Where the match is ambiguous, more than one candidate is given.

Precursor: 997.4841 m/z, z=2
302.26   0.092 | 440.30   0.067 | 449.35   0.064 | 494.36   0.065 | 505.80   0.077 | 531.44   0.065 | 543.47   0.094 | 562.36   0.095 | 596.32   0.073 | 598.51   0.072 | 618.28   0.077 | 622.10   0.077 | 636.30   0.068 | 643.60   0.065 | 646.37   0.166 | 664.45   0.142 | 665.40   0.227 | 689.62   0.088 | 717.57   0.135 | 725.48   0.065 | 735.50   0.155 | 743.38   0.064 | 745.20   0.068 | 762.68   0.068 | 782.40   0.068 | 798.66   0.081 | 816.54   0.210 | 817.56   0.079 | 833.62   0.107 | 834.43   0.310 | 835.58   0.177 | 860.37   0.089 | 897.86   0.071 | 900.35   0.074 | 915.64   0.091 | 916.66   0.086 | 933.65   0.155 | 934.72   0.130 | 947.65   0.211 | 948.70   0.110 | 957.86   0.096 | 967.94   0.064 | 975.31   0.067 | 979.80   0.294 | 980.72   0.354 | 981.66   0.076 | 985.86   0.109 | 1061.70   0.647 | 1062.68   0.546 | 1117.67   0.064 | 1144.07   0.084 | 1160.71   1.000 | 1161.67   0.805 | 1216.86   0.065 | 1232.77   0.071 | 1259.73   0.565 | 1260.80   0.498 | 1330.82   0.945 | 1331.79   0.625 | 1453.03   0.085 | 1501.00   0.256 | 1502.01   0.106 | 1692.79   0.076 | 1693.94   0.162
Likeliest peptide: GYDSAGIAVVNDDNTTVFK[Label:13C(6)15N(2)] - 0.90
PTMs: a heavy SILAC label on K19; Formula: C80[13C]6H132N20[15N]2O32; Mass error: +0.8 ppm; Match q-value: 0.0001; Taxon: Staphylococcus aureus; Precursor neutral mass: 1992.954 Da
Matched peaks: y2 = 302.26, b5 = 494.36, y9++ = 531.44, a7 = 636.30, b7-H2O = 646.37, b7 = 664.45, y6 = 717.57, b8 = 735.50, b9-H2O = 816.54, b9 = 834.43, b9 iso1 = 835.58, b10-H2O = 915.64, b10 = 933.65, y8 = 947.65, y8 iso1 = 948.70, y9 = 1061.70, y9 iso1 = 1062.68, y10 = 1160.71, y10 iso1 = 1161.67, y11 = 1259.73, y11 iso1 = 1260.80, y12 = 1330.82, y12 iso1 = 1331.79, y14 = 1501.00, y14 iso1 = 1502.01, b17 = 1692.79

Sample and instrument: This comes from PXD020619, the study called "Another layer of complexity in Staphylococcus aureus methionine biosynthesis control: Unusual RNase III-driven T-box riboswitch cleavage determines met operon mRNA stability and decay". The sample analysed here came from Staphylococcus aureus subsp. aureus str. Newman. Enzyme used for proteolysis: trypsin. The peptide ions were fragmented by CID. Fragment masses are of low resolution, good to about 0.5 m/z.